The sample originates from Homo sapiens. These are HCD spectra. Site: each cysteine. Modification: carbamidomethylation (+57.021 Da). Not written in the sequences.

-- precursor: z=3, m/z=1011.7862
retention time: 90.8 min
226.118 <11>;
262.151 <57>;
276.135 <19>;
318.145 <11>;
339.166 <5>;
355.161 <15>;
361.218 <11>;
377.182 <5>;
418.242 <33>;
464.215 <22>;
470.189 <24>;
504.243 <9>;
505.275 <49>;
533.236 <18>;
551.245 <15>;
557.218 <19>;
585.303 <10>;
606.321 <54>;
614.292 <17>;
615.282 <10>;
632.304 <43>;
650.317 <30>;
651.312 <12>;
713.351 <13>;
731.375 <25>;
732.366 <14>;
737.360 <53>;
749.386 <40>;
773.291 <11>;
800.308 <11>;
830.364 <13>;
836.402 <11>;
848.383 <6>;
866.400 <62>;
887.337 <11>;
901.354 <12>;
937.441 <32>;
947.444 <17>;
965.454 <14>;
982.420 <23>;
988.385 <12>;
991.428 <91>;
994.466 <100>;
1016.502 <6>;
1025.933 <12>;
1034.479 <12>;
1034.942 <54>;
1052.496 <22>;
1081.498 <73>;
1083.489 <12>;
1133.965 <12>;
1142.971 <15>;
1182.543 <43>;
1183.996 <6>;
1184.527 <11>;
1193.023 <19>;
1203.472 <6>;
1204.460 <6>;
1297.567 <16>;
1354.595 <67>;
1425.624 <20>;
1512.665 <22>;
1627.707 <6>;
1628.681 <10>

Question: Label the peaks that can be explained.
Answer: y2 (262.151), y3 (361.218), y4 (418.242), y5 (505.275), y6 (606.321), y7 (737.360), y8 (866.400), y9 (937.441), y10 (994.466), y11 (1081.498), y12 (1182.543), y13 (1297.567), y14 (1354.595), y15 (1425.624), y16 (1512.665), y17 (1627.707), y20++ (991.428), y21++ (1034.942), y23++ (1142.971), b4 (464.215), b5 (551.245), b6 (650.317), b7 (749.386), b9 (965.454), b10 (1052.496), y8-H2O (848.383), y20-H2O++ (982.420), y21-H2O++ (1025.933), y23-H2O++ (1133.965), y24-NH3++ (1183.996), b3-H2O (318.145), b5-H2O (533.236), b6-H2O (632.304), b7-H2O (731.375), b7-NH3 (732.366), b9-H2O (947.444), b10-H2O (1034.479), internal PQ (226.118), internal FQ (276.135), internal PQE (355.161), internal TFQ (377.182), internal PQED (470.189), internal PQEDS (557.218)

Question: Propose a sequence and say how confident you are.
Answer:
  STFQSVVSESPQEDSAGDTSGAEMTSGVSR, probability 99%

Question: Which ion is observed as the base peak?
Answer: Ion: y10. m/z: 994.466. Corresponds to the last 10 residues (GAEMTSGVSR), charge 1+.

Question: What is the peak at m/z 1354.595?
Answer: The peak at m/z 1354.595 is assigned to y14, which represents the last 14 residues (GDTSGAEMTSGVSR), charge 1+.